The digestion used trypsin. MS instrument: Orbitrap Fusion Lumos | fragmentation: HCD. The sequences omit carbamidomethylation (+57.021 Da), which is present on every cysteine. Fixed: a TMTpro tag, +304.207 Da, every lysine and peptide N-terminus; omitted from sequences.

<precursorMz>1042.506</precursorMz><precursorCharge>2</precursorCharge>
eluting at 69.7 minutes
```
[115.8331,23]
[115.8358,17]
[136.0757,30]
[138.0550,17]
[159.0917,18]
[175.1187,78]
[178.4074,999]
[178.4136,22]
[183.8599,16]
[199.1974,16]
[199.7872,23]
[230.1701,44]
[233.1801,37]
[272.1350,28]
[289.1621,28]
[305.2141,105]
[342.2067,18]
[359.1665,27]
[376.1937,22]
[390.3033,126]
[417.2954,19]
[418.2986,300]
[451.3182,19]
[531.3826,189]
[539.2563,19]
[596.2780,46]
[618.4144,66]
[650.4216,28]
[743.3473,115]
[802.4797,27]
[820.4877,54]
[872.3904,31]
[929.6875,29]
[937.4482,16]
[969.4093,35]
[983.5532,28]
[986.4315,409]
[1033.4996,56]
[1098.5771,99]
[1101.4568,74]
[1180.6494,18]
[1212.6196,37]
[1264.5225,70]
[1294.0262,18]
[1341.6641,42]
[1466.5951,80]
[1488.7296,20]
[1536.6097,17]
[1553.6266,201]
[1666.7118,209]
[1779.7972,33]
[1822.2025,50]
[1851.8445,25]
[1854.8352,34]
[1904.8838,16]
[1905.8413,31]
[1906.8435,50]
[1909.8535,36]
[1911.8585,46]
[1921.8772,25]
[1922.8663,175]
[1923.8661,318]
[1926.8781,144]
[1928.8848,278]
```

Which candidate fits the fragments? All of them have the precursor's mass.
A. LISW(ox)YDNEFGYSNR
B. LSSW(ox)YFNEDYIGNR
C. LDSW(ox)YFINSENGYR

A (LISW(ox)YDNEFGYSNR). Matched b and y ions: 22 for A, 4 for B and 3 for C.

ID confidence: 90%
Peak identities: y1 175.1187, y2 289.1621, y3 376.1937, y4 539.2563, y5 596.2780, y6 743.3473, y7 872.3904, y8 986.4315, y9 1101.4568, y10 1264.5225, y11 1466.5951, y12 1553.6266, y13 1666.7118, b1 418.2986, b2 531.3826, b3 618.4144, b4 820.4877, b5 983.5532, b6 1098.5771, b7 1212.6196, b8 1341.6641, b9 1488.7296, y2-NH3 272.1350, y3-NH3 359.1665, y8-NH3 969.4093, y12-NH3 1536.6097, b4-H2O 802.4797, a1 390.3033, precursor-H2O(2+) 1033.4996, imm Y 136.0757, imm W 159.0917, cleaved tag 305.2141